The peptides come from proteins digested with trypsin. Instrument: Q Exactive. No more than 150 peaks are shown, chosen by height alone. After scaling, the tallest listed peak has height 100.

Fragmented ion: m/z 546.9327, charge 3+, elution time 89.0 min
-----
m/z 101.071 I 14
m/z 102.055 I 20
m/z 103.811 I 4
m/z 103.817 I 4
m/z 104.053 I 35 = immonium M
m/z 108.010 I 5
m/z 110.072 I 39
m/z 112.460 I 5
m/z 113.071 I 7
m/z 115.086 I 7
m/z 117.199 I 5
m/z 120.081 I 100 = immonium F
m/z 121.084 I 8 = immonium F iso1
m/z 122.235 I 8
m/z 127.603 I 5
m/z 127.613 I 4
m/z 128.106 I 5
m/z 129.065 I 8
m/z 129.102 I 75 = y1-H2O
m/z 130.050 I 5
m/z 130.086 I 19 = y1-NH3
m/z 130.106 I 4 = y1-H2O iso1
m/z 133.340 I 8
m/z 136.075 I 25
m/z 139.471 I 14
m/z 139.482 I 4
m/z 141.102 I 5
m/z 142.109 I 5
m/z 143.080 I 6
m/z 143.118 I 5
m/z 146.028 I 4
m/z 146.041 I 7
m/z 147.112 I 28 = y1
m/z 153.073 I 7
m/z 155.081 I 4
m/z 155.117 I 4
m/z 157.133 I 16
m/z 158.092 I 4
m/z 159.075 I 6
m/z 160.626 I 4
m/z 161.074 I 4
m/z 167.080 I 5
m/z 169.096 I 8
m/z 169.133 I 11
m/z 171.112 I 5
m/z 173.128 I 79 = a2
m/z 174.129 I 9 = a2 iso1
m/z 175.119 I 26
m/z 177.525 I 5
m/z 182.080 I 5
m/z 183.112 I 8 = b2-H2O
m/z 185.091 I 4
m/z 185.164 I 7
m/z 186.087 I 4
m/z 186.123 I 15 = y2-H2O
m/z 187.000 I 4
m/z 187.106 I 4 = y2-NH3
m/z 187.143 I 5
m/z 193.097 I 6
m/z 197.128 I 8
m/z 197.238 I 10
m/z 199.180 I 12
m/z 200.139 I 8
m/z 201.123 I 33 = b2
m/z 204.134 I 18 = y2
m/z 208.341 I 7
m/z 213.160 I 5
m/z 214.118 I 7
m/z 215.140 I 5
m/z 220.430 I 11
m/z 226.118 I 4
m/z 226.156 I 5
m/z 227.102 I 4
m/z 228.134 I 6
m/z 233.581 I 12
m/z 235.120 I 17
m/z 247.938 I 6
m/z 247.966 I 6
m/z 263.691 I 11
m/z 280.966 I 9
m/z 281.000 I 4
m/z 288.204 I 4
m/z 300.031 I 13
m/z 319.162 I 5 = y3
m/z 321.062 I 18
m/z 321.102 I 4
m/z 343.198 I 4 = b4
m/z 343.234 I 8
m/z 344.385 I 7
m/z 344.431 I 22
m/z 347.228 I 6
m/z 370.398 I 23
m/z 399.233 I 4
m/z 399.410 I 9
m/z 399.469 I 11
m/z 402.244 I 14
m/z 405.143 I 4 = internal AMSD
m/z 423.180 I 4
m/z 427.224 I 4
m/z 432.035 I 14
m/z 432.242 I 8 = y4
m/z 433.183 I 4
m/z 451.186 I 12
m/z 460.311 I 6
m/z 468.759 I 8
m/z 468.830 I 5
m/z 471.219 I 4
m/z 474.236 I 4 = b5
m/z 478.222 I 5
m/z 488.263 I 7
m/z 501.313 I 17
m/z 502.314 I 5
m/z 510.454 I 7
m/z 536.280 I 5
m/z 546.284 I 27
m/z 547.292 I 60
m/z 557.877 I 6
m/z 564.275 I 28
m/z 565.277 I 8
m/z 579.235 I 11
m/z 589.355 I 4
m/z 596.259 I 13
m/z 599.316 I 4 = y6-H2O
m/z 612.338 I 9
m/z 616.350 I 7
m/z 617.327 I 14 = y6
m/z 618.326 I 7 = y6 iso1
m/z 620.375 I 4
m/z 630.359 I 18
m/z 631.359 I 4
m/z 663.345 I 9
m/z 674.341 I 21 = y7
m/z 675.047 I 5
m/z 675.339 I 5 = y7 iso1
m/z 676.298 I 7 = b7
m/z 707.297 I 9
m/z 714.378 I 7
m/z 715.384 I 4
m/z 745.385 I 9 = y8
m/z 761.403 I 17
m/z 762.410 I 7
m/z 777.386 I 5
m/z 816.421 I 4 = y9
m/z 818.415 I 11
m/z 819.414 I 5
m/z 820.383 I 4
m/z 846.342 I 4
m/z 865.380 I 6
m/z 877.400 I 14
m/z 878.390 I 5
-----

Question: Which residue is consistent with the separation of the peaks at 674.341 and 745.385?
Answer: Here the gap is 71.044, a match for alanine (A) with its residue mass of 71.037.

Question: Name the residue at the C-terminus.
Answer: Lysine, symbol K.

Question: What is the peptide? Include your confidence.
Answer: TVAAMSDFAAGANIDGK
Estimated probability: 0.99

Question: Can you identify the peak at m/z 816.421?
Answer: Identity of m/z 816.421: y9 - the last 9 residues (AAGANIDGK), charge 1+.

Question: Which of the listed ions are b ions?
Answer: b2, b4, b5 and b7.

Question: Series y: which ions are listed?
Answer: y1, y2, y3, y4, y6, y7, y8 and y9.

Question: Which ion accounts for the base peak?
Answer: That peak, m/z 120.081, is immonium F: the immonium ion of phenylalanine.